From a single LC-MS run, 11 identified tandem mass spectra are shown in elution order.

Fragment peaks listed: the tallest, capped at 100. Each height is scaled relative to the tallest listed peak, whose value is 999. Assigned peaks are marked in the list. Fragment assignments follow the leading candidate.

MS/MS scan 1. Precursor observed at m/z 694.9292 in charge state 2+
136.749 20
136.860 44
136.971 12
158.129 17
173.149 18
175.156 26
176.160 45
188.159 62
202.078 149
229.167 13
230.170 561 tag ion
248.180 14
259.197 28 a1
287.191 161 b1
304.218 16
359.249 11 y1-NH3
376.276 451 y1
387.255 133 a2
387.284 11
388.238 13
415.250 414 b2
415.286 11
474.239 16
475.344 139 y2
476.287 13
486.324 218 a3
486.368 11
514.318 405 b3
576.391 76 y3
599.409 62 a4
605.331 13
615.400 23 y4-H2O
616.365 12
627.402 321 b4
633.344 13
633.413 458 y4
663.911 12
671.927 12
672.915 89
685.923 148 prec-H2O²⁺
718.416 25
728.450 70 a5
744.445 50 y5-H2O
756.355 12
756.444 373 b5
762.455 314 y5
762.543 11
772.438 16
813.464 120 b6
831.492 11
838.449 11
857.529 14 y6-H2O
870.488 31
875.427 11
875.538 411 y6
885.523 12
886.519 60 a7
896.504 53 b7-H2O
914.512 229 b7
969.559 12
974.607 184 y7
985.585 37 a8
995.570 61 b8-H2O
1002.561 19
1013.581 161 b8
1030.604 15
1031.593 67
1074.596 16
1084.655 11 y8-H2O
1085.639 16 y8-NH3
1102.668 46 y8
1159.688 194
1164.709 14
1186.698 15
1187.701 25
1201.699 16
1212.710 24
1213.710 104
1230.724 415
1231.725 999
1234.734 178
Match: (tmt)-GQVLEGTVK(tmt) (confidence 99%)
Formula: C56[13C]8H111N13[15N]2O18 | Backbone bonds with an ion: 8 of 8 | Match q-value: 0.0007 | Order taken from the database: none

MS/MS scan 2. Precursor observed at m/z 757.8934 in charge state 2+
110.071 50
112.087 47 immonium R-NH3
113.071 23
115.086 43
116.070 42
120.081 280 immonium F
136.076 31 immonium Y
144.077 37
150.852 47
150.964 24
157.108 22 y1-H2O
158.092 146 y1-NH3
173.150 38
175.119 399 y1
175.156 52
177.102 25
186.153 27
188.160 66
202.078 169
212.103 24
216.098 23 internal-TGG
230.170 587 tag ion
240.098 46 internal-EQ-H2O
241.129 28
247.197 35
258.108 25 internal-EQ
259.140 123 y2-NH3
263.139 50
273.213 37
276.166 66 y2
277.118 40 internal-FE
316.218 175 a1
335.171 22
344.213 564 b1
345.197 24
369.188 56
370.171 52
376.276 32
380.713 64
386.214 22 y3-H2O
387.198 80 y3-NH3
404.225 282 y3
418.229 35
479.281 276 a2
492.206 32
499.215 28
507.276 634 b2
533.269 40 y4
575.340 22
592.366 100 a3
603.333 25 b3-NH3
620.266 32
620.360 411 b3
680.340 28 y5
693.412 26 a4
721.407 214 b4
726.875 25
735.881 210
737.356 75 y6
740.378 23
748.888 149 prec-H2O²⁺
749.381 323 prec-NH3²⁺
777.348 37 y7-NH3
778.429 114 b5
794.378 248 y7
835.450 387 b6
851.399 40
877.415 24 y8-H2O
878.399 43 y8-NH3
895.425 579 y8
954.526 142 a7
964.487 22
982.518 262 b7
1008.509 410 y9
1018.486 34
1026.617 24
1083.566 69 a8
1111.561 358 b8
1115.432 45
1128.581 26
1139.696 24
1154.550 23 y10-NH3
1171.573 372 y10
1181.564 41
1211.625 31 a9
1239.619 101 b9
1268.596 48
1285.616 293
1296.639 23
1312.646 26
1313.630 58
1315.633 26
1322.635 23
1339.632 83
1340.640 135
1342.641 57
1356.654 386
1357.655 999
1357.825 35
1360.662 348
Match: (tmt)-NYITGGFEQTR (confidence 99%)
Formula: C64[13C]4H104N17[15N]O21 | Backbone bonds with an ion: 10 of 10 | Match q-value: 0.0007 | Order taken from the database: none

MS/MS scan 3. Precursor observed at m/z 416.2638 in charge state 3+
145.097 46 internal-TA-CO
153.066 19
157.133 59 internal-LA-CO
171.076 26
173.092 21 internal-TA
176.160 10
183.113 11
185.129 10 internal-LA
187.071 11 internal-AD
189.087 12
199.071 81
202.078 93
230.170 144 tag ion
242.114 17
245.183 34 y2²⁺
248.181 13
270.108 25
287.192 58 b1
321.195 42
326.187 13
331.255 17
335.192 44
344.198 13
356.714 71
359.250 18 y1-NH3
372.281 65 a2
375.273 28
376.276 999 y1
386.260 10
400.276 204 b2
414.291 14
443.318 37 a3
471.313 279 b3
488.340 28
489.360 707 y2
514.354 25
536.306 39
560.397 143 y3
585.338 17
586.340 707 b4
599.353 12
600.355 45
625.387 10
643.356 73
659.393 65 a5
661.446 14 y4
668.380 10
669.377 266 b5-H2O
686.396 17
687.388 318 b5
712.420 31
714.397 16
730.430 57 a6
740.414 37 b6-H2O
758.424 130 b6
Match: (tmt)-GLADTALK(tmt) (confidence 99%)
Formula: C50[13C]8H101N11[15N]2O16 | Backbone bonds with an ion: 7 of 7 | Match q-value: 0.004 | Order taken from the database: none

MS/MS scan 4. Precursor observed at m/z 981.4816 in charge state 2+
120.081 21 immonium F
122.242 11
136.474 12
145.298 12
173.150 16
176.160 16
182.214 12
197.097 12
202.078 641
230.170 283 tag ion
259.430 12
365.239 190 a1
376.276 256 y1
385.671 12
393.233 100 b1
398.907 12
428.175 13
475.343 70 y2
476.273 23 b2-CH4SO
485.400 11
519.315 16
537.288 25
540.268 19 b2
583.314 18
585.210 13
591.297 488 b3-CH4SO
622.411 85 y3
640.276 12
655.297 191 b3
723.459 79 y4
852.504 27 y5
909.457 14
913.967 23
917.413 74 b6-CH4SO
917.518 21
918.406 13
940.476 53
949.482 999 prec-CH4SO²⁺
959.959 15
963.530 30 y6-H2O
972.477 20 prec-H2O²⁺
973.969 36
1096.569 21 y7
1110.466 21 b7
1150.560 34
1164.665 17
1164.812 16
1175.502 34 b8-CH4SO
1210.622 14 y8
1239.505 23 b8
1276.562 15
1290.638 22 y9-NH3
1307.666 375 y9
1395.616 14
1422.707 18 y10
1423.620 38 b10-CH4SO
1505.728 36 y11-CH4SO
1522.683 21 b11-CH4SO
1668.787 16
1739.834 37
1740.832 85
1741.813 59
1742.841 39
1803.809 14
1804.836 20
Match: (tmt)-YM(ox)DPNDEETFVK(tmt) (confidence 99%)
Formula: C81[13C]8H134N16[15N]2O29S | Backbone bonds with an ion: 10 of 11 | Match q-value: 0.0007 | Order taken from the database: D6-E7

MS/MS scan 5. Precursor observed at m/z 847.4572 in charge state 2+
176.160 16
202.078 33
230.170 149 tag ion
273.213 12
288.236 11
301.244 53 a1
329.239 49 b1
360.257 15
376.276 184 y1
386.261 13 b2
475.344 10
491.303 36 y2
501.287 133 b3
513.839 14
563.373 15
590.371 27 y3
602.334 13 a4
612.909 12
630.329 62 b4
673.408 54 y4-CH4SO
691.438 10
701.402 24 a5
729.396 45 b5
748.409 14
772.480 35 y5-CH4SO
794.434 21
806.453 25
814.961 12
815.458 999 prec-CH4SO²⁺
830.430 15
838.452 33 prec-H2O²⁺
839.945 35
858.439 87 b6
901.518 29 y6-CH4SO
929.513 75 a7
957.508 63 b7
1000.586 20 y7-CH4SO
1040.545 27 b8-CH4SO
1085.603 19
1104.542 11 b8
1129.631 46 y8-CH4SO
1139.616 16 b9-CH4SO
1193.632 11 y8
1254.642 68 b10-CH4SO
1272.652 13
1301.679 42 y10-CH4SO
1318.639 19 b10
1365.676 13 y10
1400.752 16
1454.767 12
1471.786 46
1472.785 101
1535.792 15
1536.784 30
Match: (tmt)-VGDEVEVM(ox)VDK(tmt) (confidence 99%)
Formula: C67[13C]8H126N14[15N]2O25S | Backbone bonds with an ion: 10 of 10 | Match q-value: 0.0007 | Order taken from the database: none

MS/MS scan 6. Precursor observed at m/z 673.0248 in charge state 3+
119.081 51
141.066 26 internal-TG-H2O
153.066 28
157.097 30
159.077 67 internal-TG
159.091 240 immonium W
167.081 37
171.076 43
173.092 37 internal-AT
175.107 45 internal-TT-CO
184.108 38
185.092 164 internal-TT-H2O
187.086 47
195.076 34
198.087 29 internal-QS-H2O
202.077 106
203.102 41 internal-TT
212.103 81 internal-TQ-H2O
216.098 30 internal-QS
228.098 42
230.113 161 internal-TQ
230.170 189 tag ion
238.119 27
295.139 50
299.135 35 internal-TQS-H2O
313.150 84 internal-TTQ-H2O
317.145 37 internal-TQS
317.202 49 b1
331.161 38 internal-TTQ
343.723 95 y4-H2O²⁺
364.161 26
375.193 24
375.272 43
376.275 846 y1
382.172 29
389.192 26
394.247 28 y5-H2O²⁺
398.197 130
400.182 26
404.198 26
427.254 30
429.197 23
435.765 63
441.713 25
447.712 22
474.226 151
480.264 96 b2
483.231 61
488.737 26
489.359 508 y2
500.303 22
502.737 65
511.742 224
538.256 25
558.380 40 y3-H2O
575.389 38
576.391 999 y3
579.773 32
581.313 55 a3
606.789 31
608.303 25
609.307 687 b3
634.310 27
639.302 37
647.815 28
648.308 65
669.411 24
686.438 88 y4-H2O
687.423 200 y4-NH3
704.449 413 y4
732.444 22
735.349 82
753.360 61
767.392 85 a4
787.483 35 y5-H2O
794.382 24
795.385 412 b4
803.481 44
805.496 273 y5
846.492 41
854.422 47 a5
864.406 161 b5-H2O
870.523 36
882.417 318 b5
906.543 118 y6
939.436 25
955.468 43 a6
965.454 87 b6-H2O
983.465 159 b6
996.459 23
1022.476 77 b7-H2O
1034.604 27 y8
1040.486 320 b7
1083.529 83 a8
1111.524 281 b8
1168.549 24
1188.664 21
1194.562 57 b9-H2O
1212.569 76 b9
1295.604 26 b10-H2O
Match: (tmt)-SYEWSTGATTQSIK(tmt) (confidence 99%)
Formula: C84[13C]8H143N19[15N]2O29 | Backbone bonds with an ion: 13 of 13 | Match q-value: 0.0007 | Order taken from the database: none

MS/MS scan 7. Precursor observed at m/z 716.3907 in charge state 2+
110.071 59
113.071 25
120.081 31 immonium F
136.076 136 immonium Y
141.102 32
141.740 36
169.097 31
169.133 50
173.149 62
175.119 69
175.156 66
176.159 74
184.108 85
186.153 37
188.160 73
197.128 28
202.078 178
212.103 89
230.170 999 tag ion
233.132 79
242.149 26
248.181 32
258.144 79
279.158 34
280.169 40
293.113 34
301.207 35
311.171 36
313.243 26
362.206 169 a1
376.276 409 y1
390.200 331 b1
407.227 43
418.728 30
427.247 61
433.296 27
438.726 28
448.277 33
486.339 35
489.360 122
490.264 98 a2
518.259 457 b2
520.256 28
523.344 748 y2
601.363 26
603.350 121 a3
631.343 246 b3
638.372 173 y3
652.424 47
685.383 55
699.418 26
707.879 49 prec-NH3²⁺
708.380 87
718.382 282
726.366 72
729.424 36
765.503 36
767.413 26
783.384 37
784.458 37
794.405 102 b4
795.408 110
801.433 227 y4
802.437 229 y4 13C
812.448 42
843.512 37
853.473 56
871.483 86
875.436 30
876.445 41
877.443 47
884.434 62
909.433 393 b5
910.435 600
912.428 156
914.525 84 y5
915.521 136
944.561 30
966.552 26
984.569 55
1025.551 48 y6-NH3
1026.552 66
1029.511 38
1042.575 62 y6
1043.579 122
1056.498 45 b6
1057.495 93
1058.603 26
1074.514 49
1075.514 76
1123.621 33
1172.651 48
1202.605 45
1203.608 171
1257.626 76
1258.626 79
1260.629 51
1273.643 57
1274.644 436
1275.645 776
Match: (tmt)-C(cam)QIYDFK(tmt) (confidence 99%)
Formula: C60[13C]8H104N12[15N]2O17S | Backbone bonds with an ion: 6 of 6 | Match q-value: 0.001 | Order taken from the database: none

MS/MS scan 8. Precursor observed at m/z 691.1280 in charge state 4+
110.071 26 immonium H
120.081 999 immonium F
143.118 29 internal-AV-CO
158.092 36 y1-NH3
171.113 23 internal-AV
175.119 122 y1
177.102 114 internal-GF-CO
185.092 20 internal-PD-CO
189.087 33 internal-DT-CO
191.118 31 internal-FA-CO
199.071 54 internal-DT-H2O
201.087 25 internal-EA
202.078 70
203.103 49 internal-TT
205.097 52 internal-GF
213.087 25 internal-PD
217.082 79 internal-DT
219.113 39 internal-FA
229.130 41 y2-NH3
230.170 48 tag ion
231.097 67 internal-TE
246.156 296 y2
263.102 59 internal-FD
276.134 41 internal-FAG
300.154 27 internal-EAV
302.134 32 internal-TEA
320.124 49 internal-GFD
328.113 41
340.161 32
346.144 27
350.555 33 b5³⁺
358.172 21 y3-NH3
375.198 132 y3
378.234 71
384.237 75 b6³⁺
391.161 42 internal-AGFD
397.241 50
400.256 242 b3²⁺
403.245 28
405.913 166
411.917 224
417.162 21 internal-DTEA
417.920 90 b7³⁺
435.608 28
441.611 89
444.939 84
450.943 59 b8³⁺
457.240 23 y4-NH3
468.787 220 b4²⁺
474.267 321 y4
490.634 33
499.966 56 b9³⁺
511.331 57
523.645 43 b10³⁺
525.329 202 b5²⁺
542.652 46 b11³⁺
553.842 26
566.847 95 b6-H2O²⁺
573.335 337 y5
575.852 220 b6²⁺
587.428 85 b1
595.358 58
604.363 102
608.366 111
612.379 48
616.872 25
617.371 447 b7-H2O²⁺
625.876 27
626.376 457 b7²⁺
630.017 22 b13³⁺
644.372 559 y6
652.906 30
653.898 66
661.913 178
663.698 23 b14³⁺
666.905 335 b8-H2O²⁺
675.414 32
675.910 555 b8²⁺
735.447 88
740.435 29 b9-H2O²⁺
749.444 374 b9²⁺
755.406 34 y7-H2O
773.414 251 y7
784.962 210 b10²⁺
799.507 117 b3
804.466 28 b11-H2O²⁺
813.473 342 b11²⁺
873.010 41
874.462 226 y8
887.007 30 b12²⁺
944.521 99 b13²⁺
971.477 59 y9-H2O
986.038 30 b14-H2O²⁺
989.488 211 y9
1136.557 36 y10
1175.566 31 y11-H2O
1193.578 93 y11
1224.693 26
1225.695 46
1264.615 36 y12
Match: (tmt)-K(tmt)PDHLTTVFAGFDTEAVVEAR (confidence 99%)
Formula: C119[13C]8H199N29[15N]2O37 | Backbone bonds with an ion: 19 of 20 | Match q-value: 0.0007 | Order taken from the database: P2-D3

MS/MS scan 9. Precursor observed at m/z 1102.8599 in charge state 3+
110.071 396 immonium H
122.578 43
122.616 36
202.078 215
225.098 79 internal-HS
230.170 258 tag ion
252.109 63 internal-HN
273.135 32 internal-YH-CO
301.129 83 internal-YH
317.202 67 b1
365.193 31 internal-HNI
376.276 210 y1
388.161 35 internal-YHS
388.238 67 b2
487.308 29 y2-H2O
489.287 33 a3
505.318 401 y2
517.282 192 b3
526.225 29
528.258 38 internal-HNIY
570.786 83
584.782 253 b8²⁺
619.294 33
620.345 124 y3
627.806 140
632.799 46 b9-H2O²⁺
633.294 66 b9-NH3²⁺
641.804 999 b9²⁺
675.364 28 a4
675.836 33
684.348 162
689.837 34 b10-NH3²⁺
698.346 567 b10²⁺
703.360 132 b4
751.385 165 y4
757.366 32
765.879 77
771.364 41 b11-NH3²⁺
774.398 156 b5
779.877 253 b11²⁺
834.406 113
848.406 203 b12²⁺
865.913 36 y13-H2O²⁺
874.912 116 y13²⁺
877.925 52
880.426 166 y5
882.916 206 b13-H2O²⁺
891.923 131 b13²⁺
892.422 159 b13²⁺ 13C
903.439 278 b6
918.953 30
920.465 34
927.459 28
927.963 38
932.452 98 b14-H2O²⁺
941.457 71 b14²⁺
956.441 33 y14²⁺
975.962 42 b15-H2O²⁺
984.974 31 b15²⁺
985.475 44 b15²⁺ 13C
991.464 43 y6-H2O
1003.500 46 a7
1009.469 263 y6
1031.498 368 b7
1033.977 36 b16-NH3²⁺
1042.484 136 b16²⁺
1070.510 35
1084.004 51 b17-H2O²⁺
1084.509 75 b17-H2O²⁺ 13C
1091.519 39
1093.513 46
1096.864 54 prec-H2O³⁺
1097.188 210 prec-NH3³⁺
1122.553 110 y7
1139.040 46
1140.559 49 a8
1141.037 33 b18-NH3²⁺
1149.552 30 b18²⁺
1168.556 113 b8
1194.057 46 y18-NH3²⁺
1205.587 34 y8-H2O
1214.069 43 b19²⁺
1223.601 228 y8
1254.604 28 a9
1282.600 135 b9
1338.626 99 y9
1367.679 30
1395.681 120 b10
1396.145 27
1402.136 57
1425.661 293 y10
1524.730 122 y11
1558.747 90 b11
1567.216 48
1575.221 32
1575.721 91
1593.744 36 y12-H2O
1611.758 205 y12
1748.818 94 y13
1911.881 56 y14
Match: (tmt)-SAEWAEQHNIYHSVSDTIEEMDEK(tmt) (confidence 99%)
Formula: C137[13C]8H218N34[15N]2O50S | Backbone bonds with an ion: 23 of 23 | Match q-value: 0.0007 | Order taken from the database: none

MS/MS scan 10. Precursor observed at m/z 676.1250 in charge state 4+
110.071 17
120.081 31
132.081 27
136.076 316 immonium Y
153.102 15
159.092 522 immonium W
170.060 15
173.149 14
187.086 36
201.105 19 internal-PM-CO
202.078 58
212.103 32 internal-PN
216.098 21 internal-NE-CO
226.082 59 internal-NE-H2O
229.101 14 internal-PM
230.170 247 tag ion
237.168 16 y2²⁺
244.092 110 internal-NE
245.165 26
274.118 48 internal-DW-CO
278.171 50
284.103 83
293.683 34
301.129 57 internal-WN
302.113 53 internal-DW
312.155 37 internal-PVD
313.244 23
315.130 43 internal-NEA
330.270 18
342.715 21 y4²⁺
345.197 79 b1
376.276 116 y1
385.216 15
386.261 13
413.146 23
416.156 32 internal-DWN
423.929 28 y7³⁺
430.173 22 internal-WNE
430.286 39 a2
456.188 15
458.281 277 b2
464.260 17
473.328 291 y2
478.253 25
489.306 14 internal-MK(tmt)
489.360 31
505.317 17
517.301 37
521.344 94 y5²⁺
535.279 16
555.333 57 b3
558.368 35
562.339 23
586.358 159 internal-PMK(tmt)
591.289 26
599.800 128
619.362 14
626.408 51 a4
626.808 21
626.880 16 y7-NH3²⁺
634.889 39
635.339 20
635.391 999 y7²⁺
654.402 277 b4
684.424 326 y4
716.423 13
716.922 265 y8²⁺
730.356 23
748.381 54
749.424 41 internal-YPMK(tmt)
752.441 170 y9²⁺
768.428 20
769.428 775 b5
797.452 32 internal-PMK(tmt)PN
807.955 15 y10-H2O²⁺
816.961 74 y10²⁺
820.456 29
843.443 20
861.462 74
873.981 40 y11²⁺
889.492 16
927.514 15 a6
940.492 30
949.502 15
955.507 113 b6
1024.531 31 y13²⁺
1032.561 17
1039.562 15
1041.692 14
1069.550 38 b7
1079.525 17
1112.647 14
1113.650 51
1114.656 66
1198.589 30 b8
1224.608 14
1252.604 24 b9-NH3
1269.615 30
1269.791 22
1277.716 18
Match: (tmt)-DLPVDWNEAYPMK(tmt)PNPK(tmt) (confidence 90%)
Formula: C116[13C]12H196N25[15N]3O33S | Backbone bonds with an ion: 14 of 16 | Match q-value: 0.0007 | Order taken from the database: P11-M12, P14-N15

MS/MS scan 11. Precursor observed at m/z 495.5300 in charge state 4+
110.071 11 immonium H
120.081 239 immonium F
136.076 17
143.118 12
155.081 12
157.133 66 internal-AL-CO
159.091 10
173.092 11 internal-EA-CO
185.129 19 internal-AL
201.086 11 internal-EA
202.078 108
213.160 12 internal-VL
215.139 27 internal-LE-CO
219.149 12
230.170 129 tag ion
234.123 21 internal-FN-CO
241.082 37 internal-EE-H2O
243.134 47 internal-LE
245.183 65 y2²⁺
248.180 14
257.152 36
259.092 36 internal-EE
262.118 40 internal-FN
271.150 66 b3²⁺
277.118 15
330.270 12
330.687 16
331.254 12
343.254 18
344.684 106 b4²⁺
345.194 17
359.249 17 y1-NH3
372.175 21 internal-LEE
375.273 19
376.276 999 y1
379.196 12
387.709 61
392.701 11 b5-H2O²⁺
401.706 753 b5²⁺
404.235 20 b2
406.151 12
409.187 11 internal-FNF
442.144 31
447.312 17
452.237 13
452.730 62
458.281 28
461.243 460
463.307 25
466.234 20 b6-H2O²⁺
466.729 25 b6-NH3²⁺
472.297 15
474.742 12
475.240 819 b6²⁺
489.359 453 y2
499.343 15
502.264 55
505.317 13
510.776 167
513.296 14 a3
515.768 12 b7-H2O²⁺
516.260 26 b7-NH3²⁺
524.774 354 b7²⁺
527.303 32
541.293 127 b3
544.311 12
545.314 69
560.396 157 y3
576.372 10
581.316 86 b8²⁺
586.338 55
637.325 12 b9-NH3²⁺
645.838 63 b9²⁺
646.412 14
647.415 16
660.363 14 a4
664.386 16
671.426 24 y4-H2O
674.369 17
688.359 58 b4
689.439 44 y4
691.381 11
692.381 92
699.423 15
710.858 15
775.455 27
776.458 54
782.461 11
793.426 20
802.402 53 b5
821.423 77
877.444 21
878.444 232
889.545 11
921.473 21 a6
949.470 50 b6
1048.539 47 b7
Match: (tmt)-SSHFNFVLEEALK(tmt) (confidence 99%)
Formula: C86[13C]8H145N19[15N]2O25 | Backbone bonds with an ion: 11 of 12 | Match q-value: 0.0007 | Order taken from the database: S1-S2

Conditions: Organism(s): Chryseobacterium sp. P567. Sample conditions: strain: WX1; material: cells; time: 24 h; medium: doxycycline degradation medium. Proteolysis was carried out with trypsin. Run on Orbitrap Exploris 480, fragmented with HCD.